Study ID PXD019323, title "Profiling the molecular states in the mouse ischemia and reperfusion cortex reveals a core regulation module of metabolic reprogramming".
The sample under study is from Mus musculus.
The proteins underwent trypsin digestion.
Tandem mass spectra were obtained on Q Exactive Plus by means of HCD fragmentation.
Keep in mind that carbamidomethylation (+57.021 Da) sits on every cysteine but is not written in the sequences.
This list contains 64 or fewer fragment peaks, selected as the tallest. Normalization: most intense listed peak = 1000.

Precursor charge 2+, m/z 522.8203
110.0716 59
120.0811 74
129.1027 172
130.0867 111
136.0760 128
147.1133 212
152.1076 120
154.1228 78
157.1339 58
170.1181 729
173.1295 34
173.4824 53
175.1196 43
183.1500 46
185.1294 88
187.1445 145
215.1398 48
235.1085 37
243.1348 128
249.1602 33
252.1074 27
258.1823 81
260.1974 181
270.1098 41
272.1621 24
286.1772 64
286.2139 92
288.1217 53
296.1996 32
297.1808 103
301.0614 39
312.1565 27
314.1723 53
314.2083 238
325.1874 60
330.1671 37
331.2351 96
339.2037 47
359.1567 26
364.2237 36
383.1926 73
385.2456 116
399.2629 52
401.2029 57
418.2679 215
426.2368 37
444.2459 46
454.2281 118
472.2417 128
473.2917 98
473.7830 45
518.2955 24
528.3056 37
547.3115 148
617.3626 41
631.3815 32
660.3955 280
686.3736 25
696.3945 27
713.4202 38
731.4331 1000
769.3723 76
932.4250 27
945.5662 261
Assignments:
- 147.1133: y(1)
- 260.1974: y(2)
- 331.2351: y(3)
- 418.2679: y(4)
- 547.3115: y(5)
- 660.3955: y(6)
- 731.4331: y(7)
- 945.5662: y(8)
- 473.2917: y(8)²⁺
- 314.2083: b(2)
- 385.2456: b(3)
- 129.1027: y(1)-H2O
- 130.0867: y(1)-NH3
- 713.4202: y(7)-H2O
- 296.1996: b(2)-H2O
- 297.1808: b(2)-NH3
- 696.3945: b(6)-H2O
- 286.2139: a(2)
- 157.1339: AL-CO internal
- 185.1294: AL internal
- 215.1398: LE-CO internal
- 243.1348: LE internal
- 258.1823: K[+86.0368]A-CO internal
- 270.1098: ESA-H2O internal
- 272.1621: SAL internal
- 286.1772: K[+86.0368]A internal
- 288.1217: ESA internal
- 312.1565: LES-H2O internal
- 314.1723: ALE internal
- 330.1671: LES internal
- 399.2629: K[+86.0368]AL internal
- 401.2029: ALES internal
- 528.3056: K[+86.0368]ALE internal
Potential peptides:
- VK[+86.0368]ALESALK, probability 0.90
Intensity explained: 63%